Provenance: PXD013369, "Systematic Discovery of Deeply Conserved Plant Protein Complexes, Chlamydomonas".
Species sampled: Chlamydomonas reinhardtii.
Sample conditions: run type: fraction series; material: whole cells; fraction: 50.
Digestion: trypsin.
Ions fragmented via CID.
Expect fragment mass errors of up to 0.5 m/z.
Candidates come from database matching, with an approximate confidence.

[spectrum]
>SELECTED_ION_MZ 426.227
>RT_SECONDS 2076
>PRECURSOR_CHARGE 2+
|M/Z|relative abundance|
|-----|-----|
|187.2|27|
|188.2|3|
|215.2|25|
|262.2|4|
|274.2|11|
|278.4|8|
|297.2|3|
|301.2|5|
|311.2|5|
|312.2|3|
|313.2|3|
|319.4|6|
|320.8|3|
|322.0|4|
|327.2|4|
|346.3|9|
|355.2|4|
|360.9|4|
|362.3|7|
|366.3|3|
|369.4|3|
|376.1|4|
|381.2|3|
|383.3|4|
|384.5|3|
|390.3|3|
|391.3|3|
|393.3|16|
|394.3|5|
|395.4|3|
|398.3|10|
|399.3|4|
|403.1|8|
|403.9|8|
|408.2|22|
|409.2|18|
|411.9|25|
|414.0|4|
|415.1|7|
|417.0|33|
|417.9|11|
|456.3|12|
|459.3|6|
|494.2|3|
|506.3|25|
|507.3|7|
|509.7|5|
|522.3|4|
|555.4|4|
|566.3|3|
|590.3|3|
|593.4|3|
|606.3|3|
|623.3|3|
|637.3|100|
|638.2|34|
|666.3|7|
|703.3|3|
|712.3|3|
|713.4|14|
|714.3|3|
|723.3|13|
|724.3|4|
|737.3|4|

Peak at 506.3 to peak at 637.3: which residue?
For a gap of 131.0, the match is methionine (M), with residue mass 131.0.

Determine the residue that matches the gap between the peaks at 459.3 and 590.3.
The distance between the peaks is 131.0, which fits the residue mass of methionine (M), 131.0.

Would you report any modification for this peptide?
No, nothing to report.

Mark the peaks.
y2: 262.2
y3: 393.3
y4: 506.3
y5: 637.3
b2: 215.2
b3: 346.3
b4: 459.3
b5: 590.3
a2: 187.2
parent-H2O^2: 417.0
y3+i: 394.3
y4+i: 507.3
y5+i: 638.2

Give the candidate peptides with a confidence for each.
TLMLMSR
P(correct): 0.99